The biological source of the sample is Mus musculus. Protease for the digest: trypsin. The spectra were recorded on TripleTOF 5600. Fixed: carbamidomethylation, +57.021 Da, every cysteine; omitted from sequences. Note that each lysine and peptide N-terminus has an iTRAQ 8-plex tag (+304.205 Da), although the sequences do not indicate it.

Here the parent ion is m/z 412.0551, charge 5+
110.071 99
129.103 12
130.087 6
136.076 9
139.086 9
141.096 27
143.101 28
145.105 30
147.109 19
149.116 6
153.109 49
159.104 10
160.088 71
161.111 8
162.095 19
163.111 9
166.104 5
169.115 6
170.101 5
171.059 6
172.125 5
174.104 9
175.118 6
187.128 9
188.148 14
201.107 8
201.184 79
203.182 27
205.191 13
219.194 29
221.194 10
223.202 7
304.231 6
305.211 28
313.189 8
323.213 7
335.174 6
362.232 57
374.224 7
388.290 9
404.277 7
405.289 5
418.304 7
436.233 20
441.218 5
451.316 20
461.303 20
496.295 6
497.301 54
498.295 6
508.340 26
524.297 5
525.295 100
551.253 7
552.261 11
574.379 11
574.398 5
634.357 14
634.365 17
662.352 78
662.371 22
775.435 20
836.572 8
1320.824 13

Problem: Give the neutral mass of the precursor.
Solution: 2055.239 Da, the result of (m/z minus 1.00728) times 5.

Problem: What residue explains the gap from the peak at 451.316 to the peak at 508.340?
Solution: With a residue mass of 57.021, glycine (G) matches the gap of 57.024.

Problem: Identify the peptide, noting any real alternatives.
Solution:
  GYHLLKPMGK - 0.99

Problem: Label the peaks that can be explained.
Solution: 110.071 is imm H; 136.076 is imm Y; 305.211 is tag ion; 362.232 is b1; 451.316 is y1; 497.301 is a2; 508.340 is y2; 525.295 is b2; 662.352 is b3; 775.435 is b4; 1320.824 is b6

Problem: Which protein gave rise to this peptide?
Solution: Synaptic vesicle membrane protein VAT-1 homolog (Vat1, Q62465), residues 285 to 294.

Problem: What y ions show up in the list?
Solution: y1 and y2.

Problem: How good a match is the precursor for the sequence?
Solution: The mass error is -1.9 ppm, as the calculated m/z is 412.0559.